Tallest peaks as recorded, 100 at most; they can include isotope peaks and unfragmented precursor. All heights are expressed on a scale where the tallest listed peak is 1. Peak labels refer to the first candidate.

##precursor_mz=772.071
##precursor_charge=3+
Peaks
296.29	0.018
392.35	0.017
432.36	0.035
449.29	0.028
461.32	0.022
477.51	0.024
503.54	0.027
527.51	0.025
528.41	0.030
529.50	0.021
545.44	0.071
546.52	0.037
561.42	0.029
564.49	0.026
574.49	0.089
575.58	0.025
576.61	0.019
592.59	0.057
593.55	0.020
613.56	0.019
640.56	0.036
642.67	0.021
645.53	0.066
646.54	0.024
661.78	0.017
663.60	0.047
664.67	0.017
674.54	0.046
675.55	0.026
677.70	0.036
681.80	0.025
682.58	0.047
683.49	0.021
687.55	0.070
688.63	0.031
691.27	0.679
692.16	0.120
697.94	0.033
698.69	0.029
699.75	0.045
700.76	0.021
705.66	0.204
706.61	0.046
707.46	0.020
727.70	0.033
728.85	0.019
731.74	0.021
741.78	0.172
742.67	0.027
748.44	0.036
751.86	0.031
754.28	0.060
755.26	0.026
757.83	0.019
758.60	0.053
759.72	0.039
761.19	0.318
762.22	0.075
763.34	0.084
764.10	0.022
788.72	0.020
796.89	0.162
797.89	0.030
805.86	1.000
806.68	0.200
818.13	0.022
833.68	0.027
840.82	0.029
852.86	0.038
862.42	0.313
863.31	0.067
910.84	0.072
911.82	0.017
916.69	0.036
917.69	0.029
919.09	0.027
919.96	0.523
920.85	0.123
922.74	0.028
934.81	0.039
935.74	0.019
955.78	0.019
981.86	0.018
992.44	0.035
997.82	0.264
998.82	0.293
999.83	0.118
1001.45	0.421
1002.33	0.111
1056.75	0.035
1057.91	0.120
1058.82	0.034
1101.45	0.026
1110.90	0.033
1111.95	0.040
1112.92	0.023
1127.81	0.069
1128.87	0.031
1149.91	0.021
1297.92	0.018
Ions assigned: 691.27 is y13++ | 705.66 is y20+++ or b6 | 741.78 is y14++ | 761.19 is y15-H2O++ | 796.89 is y16-NH3++ or y16-H2O++ | 805.86 is y16++ | 862.42 is y17++ | 919.96 is y18++ | 1001.45 is y19++ | 1057.91 is y20++
Peptide: LSLYDIAGTPGVATDLSHINTR, probability 0.99
PTMs: none
Molecular formula: C101H164N28O34
Calculated monoisotopic mass: 2313.1965 Da
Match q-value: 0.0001
Order not fixed by the main ion series: L1-S2, A7-G8, P10-R22

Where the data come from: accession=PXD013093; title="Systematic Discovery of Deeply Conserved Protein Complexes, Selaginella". The sample is from Selaginella moellendorffii. Conditions of this sample: run type: fraction series; material: green tissue; extract: native protein extract, size exclusion chromatography; fraction: SEC fraction 20. Digestion protease: trypsin. Instrument = Orbitrap Fusion Lumos. Fragment masses are of low resolution, good to about 0.5 m/z.